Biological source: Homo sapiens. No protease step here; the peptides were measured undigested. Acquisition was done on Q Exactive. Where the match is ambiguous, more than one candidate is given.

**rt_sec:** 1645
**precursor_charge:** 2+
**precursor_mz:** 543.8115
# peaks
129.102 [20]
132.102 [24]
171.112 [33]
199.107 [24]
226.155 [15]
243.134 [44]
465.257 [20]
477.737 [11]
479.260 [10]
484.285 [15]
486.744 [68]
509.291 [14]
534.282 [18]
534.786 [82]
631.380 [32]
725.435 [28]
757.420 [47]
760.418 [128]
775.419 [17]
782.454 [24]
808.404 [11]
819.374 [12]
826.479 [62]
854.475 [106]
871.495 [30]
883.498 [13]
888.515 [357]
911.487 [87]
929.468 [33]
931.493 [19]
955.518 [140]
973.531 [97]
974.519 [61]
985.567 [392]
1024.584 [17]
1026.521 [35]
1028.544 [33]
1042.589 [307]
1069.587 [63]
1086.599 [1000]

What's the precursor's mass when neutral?
1085.608 Da = 2 × (m/z − 1.00728).

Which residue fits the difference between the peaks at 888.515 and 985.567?
The peaks are 97.052 apart, matching proline (P) with residue mass 97.053.

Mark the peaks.
  132.102 y1
  631.380 y5
  760.418 y6
  888.515 y7
  985.567 y8
  199.107 b2
  826.479 b7
  955.518 b8
  243.134 y2-18
  871.495 y7-17
  484.285 y8-18^2+
  171.112 a2
  725.435 int(PKERTL)

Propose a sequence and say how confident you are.
TPKERTLEL
Estimated confidence: 0.99

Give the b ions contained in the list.
b2, b7 and b8.

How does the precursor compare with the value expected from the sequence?
The m/z should be 543.8113 in theory, so the error is +0.3 ppm.

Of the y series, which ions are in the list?
y1, y5, y6, y7 and y8.